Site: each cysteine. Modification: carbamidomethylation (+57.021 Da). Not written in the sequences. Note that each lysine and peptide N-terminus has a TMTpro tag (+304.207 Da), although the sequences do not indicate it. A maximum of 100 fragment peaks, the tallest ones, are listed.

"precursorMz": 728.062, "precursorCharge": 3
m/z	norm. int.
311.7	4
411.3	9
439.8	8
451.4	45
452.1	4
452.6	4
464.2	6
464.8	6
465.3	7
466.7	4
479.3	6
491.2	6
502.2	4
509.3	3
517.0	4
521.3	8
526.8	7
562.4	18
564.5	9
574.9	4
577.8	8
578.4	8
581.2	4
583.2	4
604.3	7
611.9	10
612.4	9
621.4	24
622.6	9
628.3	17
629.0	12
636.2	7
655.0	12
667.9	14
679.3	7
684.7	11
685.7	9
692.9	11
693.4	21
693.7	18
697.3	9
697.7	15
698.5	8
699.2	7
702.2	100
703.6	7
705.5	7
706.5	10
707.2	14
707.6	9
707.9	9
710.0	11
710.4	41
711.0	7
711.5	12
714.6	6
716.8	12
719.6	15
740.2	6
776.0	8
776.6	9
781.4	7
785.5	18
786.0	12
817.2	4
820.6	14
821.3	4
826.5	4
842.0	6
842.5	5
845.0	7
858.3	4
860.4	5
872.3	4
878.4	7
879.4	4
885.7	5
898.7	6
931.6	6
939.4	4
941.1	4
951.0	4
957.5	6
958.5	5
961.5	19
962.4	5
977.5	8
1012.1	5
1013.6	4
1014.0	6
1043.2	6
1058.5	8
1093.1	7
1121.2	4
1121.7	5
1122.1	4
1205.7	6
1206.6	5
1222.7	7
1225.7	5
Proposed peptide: FGLQAGVFTHDLQAAFR
Confidence: 90%
Modified residues: only the fixed ones; Formula: C95[13C]7H153N25[15N]2O26; Matched intensity: 11%; Backbone bonds with an ion: 10 of 16; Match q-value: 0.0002; Taxon: Streptomyces formicae; Measured neutral mass: 2181.164 Da
Fragment ions: y4 464.2; y6 705.5; y7 820.6; y8 957.5; y8 2+ 479.3; y9 1058.5; y10 1205.7; y13 2+ 716.8; y16 3+ 577.8; b2 509.3; b6 878.4; b7 977.5; b9 1225.7; b6 13C 879.4; y10 13C 1206.6

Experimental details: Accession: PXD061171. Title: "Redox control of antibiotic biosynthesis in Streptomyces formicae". The sample was sourced from Streptomyces formicae. Conditions of this sample: material: whole-cell biomass; medium: SFM agar; time: 5 days growth. Protease: trypsin. MS/MS on Orbitrap Eclipse, fragmentation by CID. Fragment tolerance: 0.5 m/z.